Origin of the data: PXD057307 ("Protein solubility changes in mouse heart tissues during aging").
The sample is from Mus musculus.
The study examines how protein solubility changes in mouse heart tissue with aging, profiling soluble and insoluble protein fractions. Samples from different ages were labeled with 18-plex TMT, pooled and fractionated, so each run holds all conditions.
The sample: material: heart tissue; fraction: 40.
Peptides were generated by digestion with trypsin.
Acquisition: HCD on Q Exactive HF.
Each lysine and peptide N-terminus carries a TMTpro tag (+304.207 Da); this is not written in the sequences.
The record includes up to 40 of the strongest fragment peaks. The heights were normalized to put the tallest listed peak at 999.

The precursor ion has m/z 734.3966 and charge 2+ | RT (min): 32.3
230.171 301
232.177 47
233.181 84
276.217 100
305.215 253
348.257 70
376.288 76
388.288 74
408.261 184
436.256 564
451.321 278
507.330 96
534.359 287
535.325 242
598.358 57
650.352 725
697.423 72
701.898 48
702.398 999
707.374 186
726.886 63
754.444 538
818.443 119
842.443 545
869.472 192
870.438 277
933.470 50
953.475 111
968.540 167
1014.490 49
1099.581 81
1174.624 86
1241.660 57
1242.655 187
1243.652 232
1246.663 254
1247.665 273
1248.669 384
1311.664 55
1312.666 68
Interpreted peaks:
451.32,y1 +K
598.36,y2 +M(ox)
818.44,y4 +GY
933.47,y5 +D
436.26,b1 +M
535.33,b2 +V
650.35,b3 +D
707.37,b4 +G
870.44,b5 +Y
534.36,y2-CH4SO
697.42,y3-CH4SO
754.44,y4-CH4SO
869.47,y5-CH4SO
968.54,y6-CH4SO
953.48,b6-CH4SO
408.26,a1
507.33,a2
842.44,a5
702.40,prec-CH4SO²⁺
305.22,tag ion
Best hit: MVDGYM(ox)K (confidence 99%)
Modifications: oxidation on M6; Calculated monoisotopic mass: 1466.7759 Da; Precursor mass error: +1.9 ppm; Backbone bonds with an ion: 6 of 6; Protein match: Histone-lysine N-methyltransferase Smyd1 (Smyd1, P97443); Position in protein: 377-383; Species: Mus musculus; Order not fixed by the main ion series: none